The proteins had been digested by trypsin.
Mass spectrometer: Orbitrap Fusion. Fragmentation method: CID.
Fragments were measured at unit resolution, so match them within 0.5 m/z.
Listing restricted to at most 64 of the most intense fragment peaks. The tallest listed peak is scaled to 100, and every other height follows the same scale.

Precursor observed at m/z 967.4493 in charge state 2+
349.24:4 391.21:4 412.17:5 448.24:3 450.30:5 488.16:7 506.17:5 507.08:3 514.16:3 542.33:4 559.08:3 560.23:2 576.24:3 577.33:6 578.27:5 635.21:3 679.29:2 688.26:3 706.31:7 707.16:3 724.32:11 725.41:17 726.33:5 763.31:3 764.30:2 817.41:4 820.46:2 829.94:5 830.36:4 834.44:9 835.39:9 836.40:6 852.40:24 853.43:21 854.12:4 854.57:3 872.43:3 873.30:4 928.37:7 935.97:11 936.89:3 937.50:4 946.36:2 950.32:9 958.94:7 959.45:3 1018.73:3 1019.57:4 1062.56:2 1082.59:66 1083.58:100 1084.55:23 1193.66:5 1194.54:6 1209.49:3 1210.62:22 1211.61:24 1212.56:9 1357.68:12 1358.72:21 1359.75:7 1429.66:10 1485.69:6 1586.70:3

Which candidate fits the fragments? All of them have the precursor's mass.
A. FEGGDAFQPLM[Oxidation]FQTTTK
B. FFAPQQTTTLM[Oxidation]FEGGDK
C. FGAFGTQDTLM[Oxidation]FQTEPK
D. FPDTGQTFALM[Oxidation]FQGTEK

Choice A (FEGGDAFQPLM[Oxidation]FQTTTK).

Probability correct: 0.99
Explained peaks: {"349.24": "y3", "391.21": "b4", "450.30": "y4", "488.16": "b5-H2O", "506.17": "b5", "577.33": "b6", "706.31": "b7-H2O", "707.16": "b7-H2O iso1", "724.32": "b7", "725.41": "y6", "726.33": "y6 iso1", "834.44": "b8-H2O", "835.39": "b8-NH3", "836.40": "b8-NH3 iso1", "852.40": "b8", "872.43": "y7", "1062.56": "b10", "1082.59": "y9", "1193.66": "y10-NH3", "1209.49": "b11", "1210.62": "y10", "1357.68": "y11"}